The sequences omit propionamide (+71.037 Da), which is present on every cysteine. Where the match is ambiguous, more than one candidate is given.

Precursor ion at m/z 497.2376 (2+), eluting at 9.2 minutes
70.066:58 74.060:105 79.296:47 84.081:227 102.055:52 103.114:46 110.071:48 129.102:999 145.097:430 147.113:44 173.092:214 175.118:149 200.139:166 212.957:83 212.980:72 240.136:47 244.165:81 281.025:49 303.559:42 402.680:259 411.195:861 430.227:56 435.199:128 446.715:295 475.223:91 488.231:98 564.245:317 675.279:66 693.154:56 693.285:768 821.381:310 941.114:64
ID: TAKEEMER
Est. probability: 99%
Other possibilities: -
Modified residues: none
Cleavages seen: 6 of 7
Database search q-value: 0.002
Neutral mass: 992.461 Da
Stretches of unproven order: M6-E7
Peaks accounted for:
175.118 → y1
435.199 → y3
564.245 → y4
693.285 → y5
821.381 → y6
411.195 → y6^2
446.715 → y7^2
173.092 → b2
430.227 → b4
675.279 → y5-H2O
402.680 → y6-NH3^2
74.060 → a1
145.097 → a2
488.231 → p-H2O^2
200.139 → int AK
84.081 → Imm-K-NH3
102.055 → Imm-E

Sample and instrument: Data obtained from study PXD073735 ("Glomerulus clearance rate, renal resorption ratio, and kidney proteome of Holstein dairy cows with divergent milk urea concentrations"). Taxonomy: Bos taurus. Conditions of this sample: strain: German Holstein; material: kidney cortex and medulla; medium: total mixed ration, 15% crude protein. The protein sample was treated with trypsin for digestion. These spectra were measured on Q Exactive HF.